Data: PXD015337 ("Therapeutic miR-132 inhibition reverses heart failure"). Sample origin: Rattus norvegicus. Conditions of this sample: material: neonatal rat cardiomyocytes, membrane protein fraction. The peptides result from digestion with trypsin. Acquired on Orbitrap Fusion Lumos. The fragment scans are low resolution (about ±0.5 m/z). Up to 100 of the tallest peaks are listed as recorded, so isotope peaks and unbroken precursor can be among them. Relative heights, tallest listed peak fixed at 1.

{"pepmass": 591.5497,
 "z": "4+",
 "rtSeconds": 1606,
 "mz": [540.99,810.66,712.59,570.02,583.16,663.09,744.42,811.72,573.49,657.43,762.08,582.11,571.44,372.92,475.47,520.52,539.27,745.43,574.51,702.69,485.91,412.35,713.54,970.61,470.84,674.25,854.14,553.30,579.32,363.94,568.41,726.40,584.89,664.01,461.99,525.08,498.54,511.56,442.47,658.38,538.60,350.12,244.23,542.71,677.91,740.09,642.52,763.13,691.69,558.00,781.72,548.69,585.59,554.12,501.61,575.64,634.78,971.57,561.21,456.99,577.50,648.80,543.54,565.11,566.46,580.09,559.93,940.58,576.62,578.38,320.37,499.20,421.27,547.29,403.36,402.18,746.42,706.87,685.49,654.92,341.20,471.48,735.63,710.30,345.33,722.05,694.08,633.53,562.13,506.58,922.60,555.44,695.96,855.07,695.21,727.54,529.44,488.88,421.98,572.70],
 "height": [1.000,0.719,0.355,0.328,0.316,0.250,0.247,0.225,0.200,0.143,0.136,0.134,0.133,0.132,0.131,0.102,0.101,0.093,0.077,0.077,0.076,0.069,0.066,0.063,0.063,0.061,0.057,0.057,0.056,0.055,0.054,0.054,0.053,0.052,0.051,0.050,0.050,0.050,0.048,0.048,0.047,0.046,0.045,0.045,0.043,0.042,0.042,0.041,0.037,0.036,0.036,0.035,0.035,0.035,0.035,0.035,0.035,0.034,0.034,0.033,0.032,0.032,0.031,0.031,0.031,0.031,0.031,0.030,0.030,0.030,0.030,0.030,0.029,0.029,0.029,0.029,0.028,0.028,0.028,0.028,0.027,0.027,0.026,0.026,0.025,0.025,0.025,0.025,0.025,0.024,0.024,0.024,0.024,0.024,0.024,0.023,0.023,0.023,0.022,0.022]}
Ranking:
1) KSVSPSASPVVC[Carbamidomethyl]YQANRDELR - 99%
PTMs: carbamidomethylation on C12
Chemical formula: C99H163N31O34S
Explained intensity: 51%
Bond coverage: 7 of 20
Neutral mass: 2362.170 Da
Residues the ladder does not order: K1-P5, S6-A7, Y13-R21
Matched peaks:
372.92 b8++
475.47 y11+++
499.20 b5+
520.52 b11++
540.99 y13+++
570.02 y14+++
583.16 y9++
657.43 b7+
658.38 b7+ 13C
663.09 y10++
712.59 y11++
744.42 b8+
745.43 b8+ 13C
762.08 y12++
810.66 y13++
940.58 b10+